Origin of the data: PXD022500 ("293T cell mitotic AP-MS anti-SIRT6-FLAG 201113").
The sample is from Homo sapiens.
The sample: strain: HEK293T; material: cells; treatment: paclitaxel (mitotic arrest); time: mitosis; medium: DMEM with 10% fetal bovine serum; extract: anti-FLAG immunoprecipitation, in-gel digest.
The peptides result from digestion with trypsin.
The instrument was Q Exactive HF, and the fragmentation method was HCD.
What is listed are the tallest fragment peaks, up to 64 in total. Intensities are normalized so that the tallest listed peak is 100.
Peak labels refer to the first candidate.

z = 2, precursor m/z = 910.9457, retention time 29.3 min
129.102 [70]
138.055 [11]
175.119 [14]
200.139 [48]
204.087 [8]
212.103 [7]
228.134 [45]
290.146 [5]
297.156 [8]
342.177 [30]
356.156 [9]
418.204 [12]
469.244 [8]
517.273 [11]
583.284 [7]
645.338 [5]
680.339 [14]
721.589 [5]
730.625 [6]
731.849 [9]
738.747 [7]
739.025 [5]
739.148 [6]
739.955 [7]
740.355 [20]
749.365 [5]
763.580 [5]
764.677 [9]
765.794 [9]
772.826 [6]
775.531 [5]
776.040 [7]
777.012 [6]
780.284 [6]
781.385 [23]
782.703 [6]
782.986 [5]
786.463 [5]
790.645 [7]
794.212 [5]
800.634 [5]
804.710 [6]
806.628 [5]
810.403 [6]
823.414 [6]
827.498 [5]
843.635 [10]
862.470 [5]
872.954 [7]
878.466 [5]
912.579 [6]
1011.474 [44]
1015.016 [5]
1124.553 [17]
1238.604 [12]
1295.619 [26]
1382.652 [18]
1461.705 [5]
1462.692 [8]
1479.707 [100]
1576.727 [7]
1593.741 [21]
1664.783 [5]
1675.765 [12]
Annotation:
m/z 175.119: y1
m/z 290.146: y2
m/z 418.204: y3
m/z 517.273: y4
m/z 680.339: y5
m/z 781.385: y6
m/z 1011.474: y8
m/z 1124.553: y9
m/z 1238.604: y10
m/z 1295.619: y11
m/z 1382.652: y12
m/z 1479.707: y13
m/z 740.355: y13++
m/z 1593.741: y14
m/z 1664.783: y15
m/z 228.134: b2
m/z 342.177: b3
m/z 583.284: b6
m/z 810.403: b8
m/z 1461.705: y13-H2O
m/z 1462.692: y13-NH3
m/z 731.849: y13-NH3++
m/z 1576.727: y14-NH3
m/z 129.102: a1
m/z 200.139: a2
m/z 212.103: internal NP
m/z 356.156: internal NPSG
Interpretation: (cam)-VANPSGNLTETYVQDR
Est. probability: 85%
Mods: carbamidomethylation on the N-terminus | Calculated monoisotopic mass: 1819.8701 Da | Precursor mass error: +3.7 ppm | Share of listed intensity explained: 72% | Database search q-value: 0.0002 | Protein's organism: Homo sapiens | Residues the ladder does not order: T9-E10